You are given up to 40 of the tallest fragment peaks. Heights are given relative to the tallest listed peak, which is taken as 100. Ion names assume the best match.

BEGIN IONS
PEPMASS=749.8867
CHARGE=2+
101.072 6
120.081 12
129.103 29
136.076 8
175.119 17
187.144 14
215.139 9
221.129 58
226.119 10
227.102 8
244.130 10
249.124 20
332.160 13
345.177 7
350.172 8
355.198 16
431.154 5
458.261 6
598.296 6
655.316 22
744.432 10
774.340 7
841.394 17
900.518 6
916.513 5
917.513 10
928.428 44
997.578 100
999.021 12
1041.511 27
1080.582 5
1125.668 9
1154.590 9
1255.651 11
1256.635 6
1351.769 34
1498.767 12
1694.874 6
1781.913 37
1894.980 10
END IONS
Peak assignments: 928.428: y8; 1041.511: y9; 655.316: y6; 841.394: y7; 175.119: y1; 1498.767: precursor; 1255.651: y11; 226.119: b2-H2O; 244.130: b2; 1154.590: y10; 227.102: b2-NH3; 345.177: b3; 458.261: b4; 598.296: y5
Call: DKTLLSWGPNPDR 99%
Calculated mass: 1497.7576 Da
Precursor error: +0.8 ppm
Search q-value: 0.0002
Source protein: Small ribosomal subunit protein RACK1 (P69103)
Observed mass: 1497.759 Da

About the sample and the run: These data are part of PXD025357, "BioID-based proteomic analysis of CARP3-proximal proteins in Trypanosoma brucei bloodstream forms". Source organism: Trypanosoma brucei. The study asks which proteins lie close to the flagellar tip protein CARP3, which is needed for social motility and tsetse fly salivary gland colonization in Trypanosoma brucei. Experimental condition: material: cells; time: bloodstream form. The peptides result from digestion with trypsin. Instrument = Q Exactive. Fragments with a clear isotope pattern were recalculated as singly charged ions.